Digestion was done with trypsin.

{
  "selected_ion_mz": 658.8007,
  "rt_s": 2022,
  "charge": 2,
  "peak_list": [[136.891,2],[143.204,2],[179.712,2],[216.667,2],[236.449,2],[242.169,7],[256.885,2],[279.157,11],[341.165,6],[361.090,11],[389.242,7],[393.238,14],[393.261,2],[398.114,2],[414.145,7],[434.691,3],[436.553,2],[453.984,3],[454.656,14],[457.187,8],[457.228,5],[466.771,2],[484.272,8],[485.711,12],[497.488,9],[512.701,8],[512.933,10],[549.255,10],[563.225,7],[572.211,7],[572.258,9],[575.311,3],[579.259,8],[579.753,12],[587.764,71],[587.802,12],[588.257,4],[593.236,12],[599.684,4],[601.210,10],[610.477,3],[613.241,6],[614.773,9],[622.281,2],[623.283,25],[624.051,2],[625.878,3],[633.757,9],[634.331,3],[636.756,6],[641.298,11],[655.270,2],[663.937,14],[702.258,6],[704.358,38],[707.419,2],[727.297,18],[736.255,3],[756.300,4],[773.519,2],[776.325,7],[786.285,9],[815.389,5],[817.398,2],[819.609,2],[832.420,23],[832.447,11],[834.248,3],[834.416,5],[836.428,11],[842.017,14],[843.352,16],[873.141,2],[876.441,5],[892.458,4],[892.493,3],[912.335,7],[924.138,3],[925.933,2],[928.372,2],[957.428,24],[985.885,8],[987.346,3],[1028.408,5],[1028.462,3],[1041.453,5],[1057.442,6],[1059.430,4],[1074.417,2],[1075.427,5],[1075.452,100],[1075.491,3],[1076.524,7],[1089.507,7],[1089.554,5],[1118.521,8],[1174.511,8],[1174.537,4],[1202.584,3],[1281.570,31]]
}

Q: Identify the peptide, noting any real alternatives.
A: AAVY(ph)QEWLEK
Match confidence: very strong

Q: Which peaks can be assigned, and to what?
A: 389.24: y3 | 575.31: y4 | 704.36: y5 | 832.42: y6 | 1075.45: y7 | 1174.51: y8 | 587.76: y8++ | 623.28: y9++ | 613.24: b5 | 928.37: b7 | 1041.45: b8 | 815.39: y6-NH3 | 1057.44: y7-H2O | 579.26: y8-NH3++ | 614.77: y9-NH3++ | 414.15: internal AVY(ph)

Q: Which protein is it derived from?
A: Microtubule-associated protein 9 (MAP9, Q49MG5), residues 426 to 435.